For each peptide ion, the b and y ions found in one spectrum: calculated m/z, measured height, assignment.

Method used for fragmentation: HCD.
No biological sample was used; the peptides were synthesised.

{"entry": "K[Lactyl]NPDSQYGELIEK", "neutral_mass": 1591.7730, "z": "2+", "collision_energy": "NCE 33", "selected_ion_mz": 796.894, "msms": [[1278.621, 100, "y11"], [315.166, 60, "b2"], [1066.542, 26, "y9"], [639.814, 24, "y11++"], [851.451, 22, "y7"], [688.388, 21, "y6"], [1181.568, 12, "y10"], [502.324, 12, "y4"], [276.155, 11, "y2"], [389.239, 8, "y3"], [147.113, 8, "y1"], [979.509, 5, "y8"], [1392.664, 5, "y12"], [631.366, 4, "y5"], [412.219, 3, "b3"], [696.836, 2, "y12++"], [1091.464, 1, "b9"], [905.400, 1, "b7"], [527.246, 1, "b4"], [591.288, 1, "y10++"]]}

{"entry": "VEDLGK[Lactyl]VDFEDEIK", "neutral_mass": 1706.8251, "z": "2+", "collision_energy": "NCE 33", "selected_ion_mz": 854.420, "msms": [[344.145, 100, "b3"], [994.473, 89, "y8"], [1251.610, 80, "y10"], [895.404, 72, "y7"], [229.118, 60, "b2"], [780.377, 40, "y6"], [1194.589, 30, "y9"], [1479.721, 27, "y12"], [147.113, 26, "y1"], [504.266, 26, "y4"], [389.239, 18, "y3"], [260.197, 17, "y2"], [633.309, 16, "y5"], [1364.694, 11, "y11"], [714.367, 11, "b6"]]}

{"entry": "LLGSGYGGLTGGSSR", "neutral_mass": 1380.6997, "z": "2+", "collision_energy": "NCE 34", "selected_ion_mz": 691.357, "msms": [[1155.539, 100, "y13"], [791.401, 89, "y9"], [1011.485, 36, "y11"], [564.274, 32, "y6"], [954.464, 28, "y10"], [734.379, 25, "y8"], [227.175, 22, "b2"], [1098.517, 21, "y12"], [463.226, 20, "y5"], [175.119, 11, "y1"], [677.358, 9, "y7"], [1268.623, 7, "y14"], [284.197, 6, "b3"], [262.151, 3, "y2"], [406.204, 3, "y4"], [371.229, 2, "b4"], [349.183, 2, "y3"]]}

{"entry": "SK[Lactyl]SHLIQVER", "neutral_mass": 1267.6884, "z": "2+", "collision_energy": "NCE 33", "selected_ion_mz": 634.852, "msms": [[981.548, 100, "y8"], [757.457, 84, "y6"], [644.373, 69, "y5"], [175.119, 62, "y1"], [894.516, 50, "y7"], [447.761, 38, "y7++"], [531.289, 38, "y4"], [491.277, 29, "y8++"], [625.330, 29, "b5"], [512.246, 24, "b4"], [288.155, 24, "b2"], [591.336, 22, "y9++"], [375.187, 17, "b3"], [738.414, 13, "b6"], [403.230, 10, "y3"], [866.473, 9, "b7"], [304.162, 9, "y2"], [965.541, 6, "b8"], [1094.584, 5, "b9"]]}

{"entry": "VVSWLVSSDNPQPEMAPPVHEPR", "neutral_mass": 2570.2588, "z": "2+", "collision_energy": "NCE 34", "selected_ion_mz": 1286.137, "msms": [[831.447, 100, "y7"], [1259.620, 75, "y11"], [272.172, 53, "y2"], [1484.731, 42, "y13"], [175.119, 27, "y1"], [902.484, 19, "y8"], [585.340, 18, "b5"], [1033.525, 15, "y9"], [286.176, 14, "b3"], [472.255, 13, "b4"], [1598.774, 13, "y14"], [538.273, 11, "y4"], [1713.801, 9, "y15"], [734.394, 9, "y6"], [199.144, 7, "b2"]]}

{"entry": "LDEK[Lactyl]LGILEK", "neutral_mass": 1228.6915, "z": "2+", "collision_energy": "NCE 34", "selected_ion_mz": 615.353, "msms": [[559.345, 100, "y5"], [672.429, 84, "y6"], [229.118, 58, "b2"], [1116.615, 57, "y9"], [389.239, 48, "y3"], [147.113, 47, "y1"], [1001.588, 43, "y8"], [872.545, 36, "y7"], [276.155, 30, "y2"], [558.277, 16, "b4"], [728.383, 11, "b6"], [358.161, 10, "b3"], [502.324, 9, "y4"], [436.776, 4, "y7++"]]}

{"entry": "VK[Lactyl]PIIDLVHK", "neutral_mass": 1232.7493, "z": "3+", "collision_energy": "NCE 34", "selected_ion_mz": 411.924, "msms": [[300.192, 100, "b2"], [284.172, 60, "y2"], [611.351, 31, "y5"], [510.329, 27, "b4"], [724.435, 23, "y6"], [383.240, 14, "y3"], [147.113, 13, "y1"], [397.245, 12, "b3"], [496.324, 10, "y4"], [544.329, 6, "b9++"]]}

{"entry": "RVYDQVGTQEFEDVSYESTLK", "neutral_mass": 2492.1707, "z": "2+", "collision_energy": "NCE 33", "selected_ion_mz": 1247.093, "msms": [[534.267, 100, "b4"], [1567.702, 71, "b13"], [761.394, 48, "b6"], [1176.564, 43, "b10"], [448.277, 41, "y4"], [662.320, 29, "b11++"], [662.326, 29, "b5"], [147.113, 27, "y1"], [260.197, 23, "y2"], [1047.522, 21, "b9"], [361.245, 19, "y3"], [919.463, 19, "b8"], [1452.675, 16, "b12"], [827.415, 15, "y7"], [784.355, 14, "b13++"], [818.416, 14, "b7"], [926.483, 14, "y8"], [1666.771, 13, "b14"], [577.319, 13, "y5"], [1323.633, 12, "b11"], [588.786, 12, "b10++"], [1753.803, 8, "b15"], [740.383, 8, "y6"]]}

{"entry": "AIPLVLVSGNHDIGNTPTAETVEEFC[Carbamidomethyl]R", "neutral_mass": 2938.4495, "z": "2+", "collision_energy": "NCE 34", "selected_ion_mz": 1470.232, "msms": [[494.334, 100, "b5"], [395.265, 72, "b4"], [1338.599, 60, "y11"], [482.218, 54, "y3"], [611.261, 50, "y4"], [740.303, 46, "y5"], [175.119, 34, "y1"]]}